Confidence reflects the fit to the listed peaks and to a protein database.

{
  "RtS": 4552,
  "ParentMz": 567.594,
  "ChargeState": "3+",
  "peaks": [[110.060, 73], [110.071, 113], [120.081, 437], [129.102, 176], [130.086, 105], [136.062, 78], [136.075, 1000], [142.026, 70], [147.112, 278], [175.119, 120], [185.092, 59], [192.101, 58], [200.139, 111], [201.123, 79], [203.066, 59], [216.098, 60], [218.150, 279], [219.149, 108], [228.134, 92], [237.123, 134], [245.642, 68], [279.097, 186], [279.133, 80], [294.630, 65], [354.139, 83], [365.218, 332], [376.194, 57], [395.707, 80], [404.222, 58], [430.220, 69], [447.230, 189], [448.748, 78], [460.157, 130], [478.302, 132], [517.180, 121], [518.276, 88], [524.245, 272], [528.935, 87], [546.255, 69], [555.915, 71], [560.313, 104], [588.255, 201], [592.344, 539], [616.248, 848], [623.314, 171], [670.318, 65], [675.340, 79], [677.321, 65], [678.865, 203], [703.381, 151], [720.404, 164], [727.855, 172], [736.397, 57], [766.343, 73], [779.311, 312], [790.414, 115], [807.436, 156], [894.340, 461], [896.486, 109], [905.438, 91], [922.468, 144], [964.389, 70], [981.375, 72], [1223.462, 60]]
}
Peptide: (+42.01)-S(+79.97)LHGVYDSQNIFAK, probability 99%
PTMs: acetylation on the N-terminus and phosphorylation on S1; Chemical formula: C73H110N19O26P; Matched intensity: 70%; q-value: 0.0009; Source protein: Probable HIT family protein (PA3295, Q9HYU8); Position in protein: 2-15; Species: Pseudomonas aeruginosa
Marked peaks: imm(H) at 110.071; imm(F) at 120.081; y1-H2O at 129.102; y1-NH3 at 130.086; imm(Y) at 136.075; y1 at 147.112; y2-H2O at 200.139; y2-NH3 at 201.123; DS internal at 203.066; SQ internal at 216.098; y2 at 218.150; NI internal at 228.134; YD internal at 279.097; y3 at 365.218; y7-NH3++ at 395.707; y7++ at 404.222; b3 at 460.157; y4 at 478.302; b4 at 517.180; b5-H3PO4 at 518.276; a5 at 588.255; y5 at 592.344; b5 at 616.248; y6-NH3 at 703.381; y6 at 720.404; b6 at 779.311; y7-NH3 at 790.414; y7 at 807.436; b7 at 894.340; y8-NH3 at 905.438; y8 at 922.468; b8 at 981.375; b10 at 1223.462

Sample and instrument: Sample organism: Pseudomonas aeruginosa PAO1. LB cultures with L-arabinose induction; urea lysis, trypsin digestion, reduction/alkylation, phosphopeptide enrichment; nano-LC (EASY-nLC 1000, 15 cm C18) with data-dependent MS/MS on Q Exactive Plus/HF; MaxQuant search. Conditions of this sample: strain: PAO1; genotype: overexpression of pfkA-pfkB-pfpC (KKP) from pHERD20T; treatment: L-arabinose induction; medium: LB with ampicillin. Proteolytic enzyme: trypsin. Fragmentation by HCD; spectra measured on Q Exactive HF.